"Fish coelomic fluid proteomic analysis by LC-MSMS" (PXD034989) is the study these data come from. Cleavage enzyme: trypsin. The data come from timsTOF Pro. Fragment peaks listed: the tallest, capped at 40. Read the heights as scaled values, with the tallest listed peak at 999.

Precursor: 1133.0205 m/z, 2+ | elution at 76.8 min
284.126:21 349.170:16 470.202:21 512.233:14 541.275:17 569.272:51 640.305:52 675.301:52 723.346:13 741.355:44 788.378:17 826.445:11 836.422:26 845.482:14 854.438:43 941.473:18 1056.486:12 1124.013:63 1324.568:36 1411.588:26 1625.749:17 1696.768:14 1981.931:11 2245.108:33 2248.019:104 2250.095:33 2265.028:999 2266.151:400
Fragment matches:
349.170  y3 +SDK
512.233  y4 +Y
675.301  y5 +Y
788.378  y6 +I
1324.568  y11
1411.588  y12 +S
1625.749  y14 +TL
1696.768  y15 +A
1981.931  y17 +WV
284.126  b3 +GPE
470.202  b4 +W
569.272  b5 +V
640.305  b6 +A
741.355  b7 +T
854.438  b8 +L
941.473  b9 +S
1056.486  b10 +D
723.346  b7-H2O
836.422  b8-H2O
541.275  a5
826.445  a8
1124.013  prec-H2O 2+
2265.028  prec
Call: GPEWVATLSDGNSYIYYSDK (confident)
Modifications: none
Chemical formula: C103H145N23O35
Calculated mass: 2264.0273 Da
Precursor error: -0.4 ppm
Stretches of unproven order: G1-E3, G11-Y14, S18-K20